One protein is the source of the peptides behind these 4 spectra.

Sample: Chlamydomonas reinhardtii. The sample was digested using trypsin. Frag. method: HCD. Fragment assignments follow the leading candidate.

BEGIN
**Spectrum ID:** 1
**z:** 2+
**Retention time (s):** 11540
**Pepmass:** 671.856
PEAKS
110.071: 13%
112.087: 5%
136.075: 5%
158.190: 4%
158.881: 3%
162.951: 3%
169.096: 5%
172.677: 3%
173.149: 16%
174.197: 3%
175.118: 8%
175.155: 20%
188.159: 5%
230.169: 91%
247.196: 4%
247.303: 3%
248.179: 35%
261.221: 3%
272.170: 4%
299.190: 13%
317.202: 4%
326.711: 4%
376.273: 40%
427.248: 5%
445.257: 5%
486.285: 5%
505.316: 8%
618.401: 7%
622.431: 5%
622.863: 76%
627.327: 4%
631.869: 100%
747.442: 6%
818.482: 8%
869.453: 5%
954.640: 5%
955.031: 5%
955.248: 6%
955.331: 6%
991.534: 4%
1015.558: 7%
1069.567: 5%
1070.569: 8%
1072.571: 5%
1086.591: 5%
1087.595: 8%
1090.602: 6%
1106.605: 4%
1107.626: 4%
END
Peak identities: [(376.273, "y1"), (505.316, "y2"), (618.401, "y3"), (747.442, "y4"), (818.482, "y5"), (427.248, "b2-H3PO4"), (627.327, "b4-H3PO4"), (869.453, "b6-H3PO4"), (622.863, "parent-H3PO4^2+"), (230.169, "whole tag")]
Putative peptide: [+229.1629]-S[+79.9663]QAELEK[+229.1629], high, 99%

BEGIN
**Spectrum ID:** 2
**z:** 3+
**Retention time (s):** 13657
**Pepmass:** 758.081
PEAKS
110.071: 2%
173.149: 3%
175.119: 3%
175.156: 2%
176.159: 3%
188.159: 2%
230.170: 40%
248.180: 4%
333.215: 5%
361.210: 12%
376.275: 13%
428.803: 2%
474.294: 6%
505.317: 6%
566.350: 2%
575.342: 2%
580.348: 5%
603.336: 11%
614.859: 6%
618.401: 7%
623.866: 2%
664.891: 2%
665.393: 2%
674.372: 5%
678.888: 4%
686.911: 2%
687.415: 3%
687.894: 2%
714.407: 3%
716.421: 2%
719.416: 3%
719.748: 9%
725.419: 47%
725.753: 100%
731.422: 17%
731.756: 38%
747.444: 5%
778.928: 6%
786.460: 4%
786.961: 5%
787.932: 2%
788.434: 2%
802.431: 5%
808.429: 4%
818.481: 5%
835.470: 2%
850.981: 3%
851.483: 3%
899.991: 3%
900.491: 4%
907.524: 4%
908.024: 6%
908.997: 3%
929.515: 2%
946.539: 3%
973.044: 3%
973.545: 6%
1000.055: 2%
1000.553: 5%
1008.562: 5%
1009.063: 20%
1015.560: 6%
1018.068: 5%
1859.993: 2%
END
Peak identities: [(376.275, "y1"), (505.317, "y2"), (618.401, "y3"), (747.444, "y4"), (818.481, "y5"), (946.539, "y6"), (361.210, "b1"), (474.294, "b2"), (603.336, "b3"), (674.372, "b4"), (802.431, "b5"), (580.348, "b6^2+"), (929.515, "y6-NH3"), (1015.560, "y7-H3PO4"), (686.911, "y8-H3PO4^2+"), (786.460, "y10-H3PO4^2+"), (850.981, "y11-H3PO4^2+"), (907.524, "y12-H3PO4^2+"), (614.859, "b7-H3PO4^2+"), (678.888, "b8-H3PO4^2+"), (714.407, "b9-H3PO4^2+"), (778.928, "b10-H3PO4^2+"), (835.470, "b11-H3PO4^2+"), (899.991, "b12-H3PO4^2+"), (333.215, "a1"), (575.342, "a3"), (725.419, "parent-H3PO4^3+"), (230.170, "whole tag"), (687.415, "y8-H3PO4^2+ iso1"), (725.753, "parent-H3PO4^3+ iso1"), (786.961, "y10-H3PO4^2+ iso1"), (851.483, "y11-H3PO4^2+ iso1"), (900.491, "b12-H3PO4^2+ iso1"), (908.024, "y12-H3PO4^2+ iso1")]
Putative peptide: [+229.1629]-MLEAQK[+229.1629]S[+79.9663]QAELEK[+229.1629], high, 99%

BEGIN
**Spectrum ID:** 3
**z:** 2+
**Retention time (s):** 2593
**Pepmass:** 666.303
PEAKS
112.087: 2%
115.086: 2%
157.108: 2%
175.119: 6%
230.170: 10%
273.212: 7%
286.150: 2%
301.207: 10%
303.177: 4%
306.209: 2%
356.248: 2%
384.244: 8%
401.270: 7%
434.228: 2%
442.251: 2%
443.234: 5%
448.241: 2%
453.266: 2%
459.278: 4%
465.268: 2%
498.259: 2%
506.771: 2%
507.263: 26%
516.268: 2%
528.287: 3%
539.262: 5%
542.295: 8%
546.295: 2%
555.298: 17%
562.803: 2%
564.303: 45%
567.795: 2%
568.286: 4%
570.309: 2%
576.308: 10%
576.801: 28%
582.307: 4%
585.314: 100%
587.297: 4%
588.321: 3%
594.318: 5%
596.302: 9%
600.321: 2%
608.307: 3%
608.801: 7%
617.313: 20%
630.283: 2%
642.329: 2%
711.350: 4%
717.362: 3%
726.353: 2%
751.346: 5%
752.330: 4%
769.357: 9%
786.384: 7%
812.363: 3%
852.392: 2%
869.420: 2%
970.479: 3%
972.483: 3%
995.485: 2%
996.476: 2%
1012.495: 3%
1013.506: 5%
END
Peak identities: [(175.119, "y1"), (303.177, "y2"), (459.278, "y3"), (588.321, "y4"), (717.362, "y5"), (301.207, "b1"), (448.241, "b2"), (157.108, "y1-H2O"), (286.150, "y2-NH3"), (442.251, "y3-NH3"), (570.309, "y4-H2O"), (786.384, "y6-H3PO4"), (384.244, "b2-CH4SO"), (273.212, "a1"), (617.313, "parent-H3PO4^2+"), (112.087, "R-NH3 immonium"), (230.170, "whole tag")]
Putative peptide: [+229.1629]-AM[+15.9949]S[+79.9663]EERQR, high, 99%

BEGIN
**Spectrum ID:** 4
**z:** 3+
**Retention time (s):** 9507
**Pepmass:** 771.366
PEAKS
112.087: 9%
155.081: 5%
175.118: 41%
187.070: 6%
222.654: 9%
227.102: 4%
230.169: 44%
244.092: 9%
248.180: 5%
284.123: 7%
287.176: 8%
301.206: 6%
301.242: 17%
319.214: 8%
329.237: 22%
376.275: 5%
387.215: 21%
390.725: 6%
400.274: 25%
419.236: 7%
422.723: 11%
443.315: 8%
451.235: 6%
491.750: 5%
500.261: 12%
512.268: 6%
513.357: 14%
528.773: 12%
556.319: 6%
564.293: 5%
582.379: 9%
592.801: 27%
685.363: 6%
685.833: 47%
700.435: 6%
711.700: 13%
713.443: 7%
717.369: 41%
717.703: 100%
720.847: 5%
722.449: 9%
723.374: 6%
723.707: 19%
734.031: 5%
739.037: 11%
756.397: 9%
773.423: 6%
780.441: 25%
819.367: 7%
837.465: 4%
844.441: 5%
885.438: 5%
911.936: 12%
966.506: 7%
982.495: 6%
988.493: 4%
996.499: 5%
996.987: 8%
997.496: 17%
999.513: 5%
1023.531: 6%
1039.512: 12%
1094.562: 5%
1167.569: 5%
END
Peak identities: [(175.118, "y1"), (222.654, "y3^2+"), (287.176, "y4^2+"), (773.423, "y6"), (387.215, "y6^2+"), (999.513, "y8"), (500.261, "y8^2+"), (528.773, "y9^2+"), (564.293, "y10^2+"), (592.801, "y11^2+"), (685.833, "y13^2+"), (329.237, "b1"), (400.274, "b2"), (513.357, "b3"), (556.319, "y4-NH3"), (685.363, "y5-NH3"), (756.397, "y6-NH3"), (885.438, "y7-NH3"), (982.495, "y8-NH3"), (491.750, "y8-NH3^2+"), (1039.512, "y9-NH3"), (1167.569, "y11-NH3"), (582.379, "b4-H3PO4"), (844.441, "b6-H3PO4"), (301.242, "a1"), (155.081, "internal GP"), (187.070, "internal GE"), (227.102, "internal PE"), (244.092, "internal GEG"), (284.123, "internal GPE"), (112.087, "R-NH3 immonium"), (230.169, "whole tag")]
Putative peptide: [+229.1629]-VALS[+79.9663]M[+15.9949]DGEGAGPEAEELRR, high, 99%

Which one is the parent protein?
WW domain-containing protein (CHLRE_06g278234v5, A0A2K3DP80).

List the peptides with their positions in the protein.
VALSMDGEGAGPEAEELRR (588-606), AMSEERQR (614-621), MLEAQKSQAELEK (821-833), SQAELEK (827-833).

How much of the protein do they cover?
Residues covered: 40; residues in the protein: 1079; coverage: 4%.